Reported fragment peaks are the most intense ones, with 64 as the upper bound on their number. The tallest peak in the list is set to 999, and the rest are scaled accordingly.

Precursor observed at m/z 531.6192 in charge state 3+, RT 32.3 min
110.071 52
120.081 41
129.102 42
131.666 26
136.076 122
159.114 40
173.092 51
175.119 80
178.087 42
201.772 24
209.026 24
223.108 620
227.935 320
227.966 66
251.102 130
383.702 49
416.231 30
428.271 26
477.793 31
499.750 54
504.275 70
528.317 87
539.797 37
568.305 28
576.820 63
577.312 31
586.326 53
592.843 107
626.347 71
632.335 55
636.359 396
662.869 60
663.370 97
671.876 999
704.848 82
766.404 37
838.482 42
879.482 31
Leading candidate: SYASETVVR(me)GLGPSR - 85%
Chemical formula: C68H113N21O23
Monoisotopic mass: 1591.8318 Da
Mass error: +2.5 ppm
Share of listed intensity explained: 68%
Backbone bonds with an ion: 8 of 14
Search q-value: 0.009
Protein: Glial fibrillary acidic protein (Gfap, P03995)
Location: 12-26
Taxon: Mus musculus
Observed mass: 1591.836 Da
Annotation: 671.876 is y13++; 223.108 is a2; 636.359 is y12++; 251.102 is b2; 136.076 is imm. Y; 592.843 is y11++; 663.370 is y13-NH3++; 528.317 is y10++; 175.119 is y1; 662.869 is y13-H2O++; 586.326 is y6; 838.482 is y8-NH3; 477.793 is y9++; 416.231 is y4

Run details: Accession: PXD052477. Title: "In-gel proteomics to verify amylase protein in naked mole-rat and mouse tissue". The study's record names Mus musculus and Heterocephalus glaber. The sample: extract: in-gel tryptic digest. Proteins were cut into peptides with trypsin. Instrument used: Orbitrap Exploris 480. Fragmentation used: HCD.